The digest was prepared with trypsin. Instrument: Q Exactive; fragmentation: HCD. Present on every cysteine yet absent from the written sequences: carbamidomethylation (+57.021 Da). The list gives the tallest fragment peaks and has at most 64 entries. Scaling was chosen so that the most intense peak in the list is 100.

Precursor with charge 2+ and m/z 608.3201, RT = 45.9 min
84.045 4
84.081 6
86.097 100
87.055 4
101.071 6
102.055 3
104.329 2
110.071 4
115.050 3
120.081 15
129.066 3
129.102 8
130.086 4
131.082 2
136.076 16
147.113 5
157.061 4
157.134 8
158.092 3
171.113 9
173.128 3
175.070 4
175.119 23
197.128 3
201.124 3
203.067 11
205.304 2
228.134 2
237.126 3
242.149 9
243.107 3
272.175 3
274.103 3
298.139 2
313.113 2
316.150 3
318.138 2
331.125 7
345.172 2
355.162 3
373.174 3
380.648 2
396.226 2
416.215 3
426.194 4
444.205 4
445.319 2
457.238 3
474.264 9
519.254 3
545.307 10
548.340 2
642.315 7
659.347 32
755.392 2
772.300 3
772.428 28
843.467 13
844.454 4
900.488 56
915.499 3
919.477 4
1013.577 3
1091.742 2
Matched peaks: y1 +R = 175.119, y4 +GLE = 474.264, y5 +A = 545.307, y6 +N = 659.347, y7 +I = 772.428, y8 +A = 843.467, y9 +G = 900.488, y10 +I = 1013.577, b2 +SD = 203.067, b3 +I = 316.150, b4 +G = 373.174, b5 +A = 444.205, y1-NH3 = 158.092, y4-NH3 = 457.238, y6-NH3 = 642.315, y7-NH3 = 755.392, b3-H2O = 298.139, b4-H2O = 355.162, b5-H2O = 426.194, a2 = 175.070, a5 = 416.215, internal GA-CO = 101.071, internal GA = 129.066, internal IG = 171.113, internal IN = 228.134, internal IGA = 242.149, internal NAG = 243.107, imm(E-H2O) = 84.045, imm(L/I) = 86.097, imm(N) = 87.055, imm(E) = 102.055
Best candidate: SDIGAINAGLER
Probability correct: 99%
Also possible: none
Chemical formula: C50H86N16O19
Intensity explained: 73%
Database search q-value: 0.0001